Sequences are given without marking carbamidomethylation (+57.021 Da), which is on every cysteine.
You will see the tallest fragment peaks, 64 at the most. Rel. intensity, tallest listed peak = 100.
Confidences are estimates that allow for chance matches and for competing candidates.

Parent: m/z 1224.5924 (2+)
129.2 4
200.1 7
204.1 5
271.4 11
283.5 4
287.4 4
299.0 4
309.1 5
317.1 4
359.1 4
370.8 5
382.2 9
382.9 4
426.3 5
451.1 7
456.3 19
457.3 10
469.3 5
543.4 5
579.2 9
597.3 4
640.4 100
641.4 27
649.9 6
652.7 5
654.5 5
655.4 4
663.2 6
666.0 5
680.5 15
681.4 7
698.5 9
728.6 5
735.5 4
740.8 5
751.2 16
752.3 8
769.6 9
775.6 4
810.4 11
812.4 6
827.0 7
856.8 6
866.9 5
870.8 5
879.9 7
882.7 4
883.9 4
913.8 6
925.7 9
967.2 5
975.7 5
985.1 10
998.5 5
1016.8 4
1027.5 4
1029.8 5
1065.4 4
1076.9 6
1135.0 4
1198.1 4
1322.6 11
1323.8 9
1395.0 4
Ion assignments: 359.1 = y_3, 382.2 = b_4, 451.1 = b_5-H2O, 456.3 = y_4, 469.3 = b_5, 543.4 = y_5, 579.2 = b_6-H2O, 597.3 = b_6, 640.4 = y_6, 641.4 = y_6 13C, 680.5 = b_7-H2O, 698.5 = b_7, 735.5 = y_7-H2O, 751.2 = b_8-H2O, 769.6 = b_8, 810.4 = y_8, 925.7 = y_9, 998.5 = b_10, 1027.5 = a_11, 1322.6 = y_13, 1323.8 = y_13 13C
Proposed peptides:
* [Gln->pyro-Glu]-QAAQSQTAQTGAPQTADGIPSPSPR 99%
PTMs: cyclisation to pyroglutamate on the N-terminus
Molecular formula: C101H162N32O39
Mass error: +1.0 ppm
Intensity explained: 56%
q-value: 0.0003
From protein: Membrane protein insertase YidC (yidC, A9W590)
Residues: 36-60
Neutral mass: 2447.170 Da
Order not shown by the fragments: Q1-Q4, Q9-T10, G11-A12, P13-A16, G18-I19, S23-R25

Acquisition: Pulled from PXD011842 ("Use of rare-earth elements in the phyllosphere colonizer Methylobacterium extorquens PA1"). The sample analysed here came from Methylorubrum extorquens PA1. The sample: strain: PA1; material: bacterial cells. Enzymatic digestion was performed using trypsin. Data were collected with HCD fragmentation on Orbitrap Fusion. The fragment scans are low resolution (about ±0.5 m/z).